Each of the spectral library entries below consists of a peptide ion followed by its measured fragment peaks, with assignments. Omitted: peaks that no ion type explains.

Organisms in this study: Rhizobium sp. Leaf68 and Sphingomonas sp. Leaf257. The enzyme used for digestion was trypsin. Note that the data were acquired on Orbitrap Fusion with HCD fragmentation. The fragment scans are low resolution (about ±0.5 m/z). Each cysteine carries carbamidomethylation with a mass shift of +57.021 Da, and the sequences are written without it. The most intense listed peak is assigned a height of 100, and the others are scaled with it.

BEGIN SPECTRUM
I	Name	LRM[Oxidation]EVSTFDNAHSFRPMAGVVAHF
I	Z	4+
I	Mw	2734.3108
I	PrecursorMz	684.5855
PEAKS
[110.19,25] = Imm-H
[120.10,22] = Imm-F
[303.16,21] = y2
[486.05,16] = y13 3+
[546.16,9] = b4
[586.18,11] = y16 3+
[605.62,11] = b10 2+
[616.62,11] = y11 2+
[660.02,47] = y12 2+
[668.82,100] = y18 3+
[680.45,48] = prec-H2O 4+
[709.62,10] = b12 2+
[722.32,28] = b19 3+
[728.68,38] = y13 2+
[732.35,9] = b6
[755.26,73] = b20 3+
[788.36,70] = b21 3+
[812.13,59] = b22 3+ or y15-H2O 2+
[833.36,12] = b7
[878.42,17] = y16 2+
[1082.66,15] = b19 2+
END SPECTRUM
Estimated probability: 0.99

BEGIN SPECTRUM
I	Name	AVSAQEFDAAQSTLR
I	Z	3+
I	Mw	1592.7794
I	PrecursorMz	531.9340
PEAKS
[120.09,54] = Imm-F
[143.13,76] = a2
[171.10,32] = b2
[175.07,36] = y1
[258.14,21] = b3
[288.22,21] = y2
[293.74,25] = b6 2+ or y5-H2O 2+
[389.27,27] = y3
[476.27,100] = y4
[477.26,18] = y4 13C
[586.32,32] = b6
[604.38,100] = y5
[624.41,20] = y11-H2O 2+
[675.48,43] = y6
[746.43,33] = y7
[848.39,24] = b8
[861.55,28] = y8
[1008.61,16] = y9
END SPECTRUM
Estimated probability: 0.99

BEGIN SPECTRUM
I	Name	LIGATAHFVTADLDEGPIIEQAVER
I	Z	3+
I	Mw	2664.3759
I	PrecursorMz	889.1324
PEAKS
[199.22,38] = a2
[284.20,19] = b3
[304.15,25] = y2
[403.18,22] = y3
[474.21,22] = y4
[527.89,74] = y9 2+
[556.30,31] = y10 2+
[585.36,19] = y5-NH3
[599.33,25] = b12 2+
[602.31,44] = y5
[713.52,21] = b14 2+
[731.42,100] = y6
[732.37,22] = y6 13C
[844.51,80] = y7
[845.37,21] = y7 13C
[878.66,29] = y16 2+
[910.59,20] = b9
[1054.72,46] = y9
[1111.66,23] = y10
END SPECTRUM
Estimated probability: 0.99

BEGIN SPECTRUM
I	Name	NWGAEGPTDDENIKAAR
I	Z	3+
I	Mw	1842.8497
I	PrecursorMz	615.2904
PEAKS
[159.07,24] = Imm-W
[175.10,11] = y1
[246.20,10] = y2
[273.10,69] = a2
[284.13,14] = b2-NH3
[301.09,33] = b2
[317.22,22] = y3
[341.19,11] = b3-NH3
[358.10,17] = b3
[401.23,9] = a4 or y7 2+
[429.16,11] = b4
[445.32,25] = y4
[458.88,15] = y8 2+
[516.37,9] = y9 2+
[557.77,10] = y10-H2O 2+
[558.43,10] = y5
[566.92,10] = y10 2+
[606.46,23] = y11-H2O 2+
[634.91,16] = b12-H2O 2+ or y12-H2O 2+
[643.95,100] = y12 2+ or b12 2+
[672.29,12] = y6
[708.41,19] = y13 2+
[743.96,9] = y14 2+
[772.58,42] = y15 2+
[801.45,13] = y7
[916.55,12] = y8
[1031.50,12] = y9
END SPECTRUM
Estimated probability: 0.99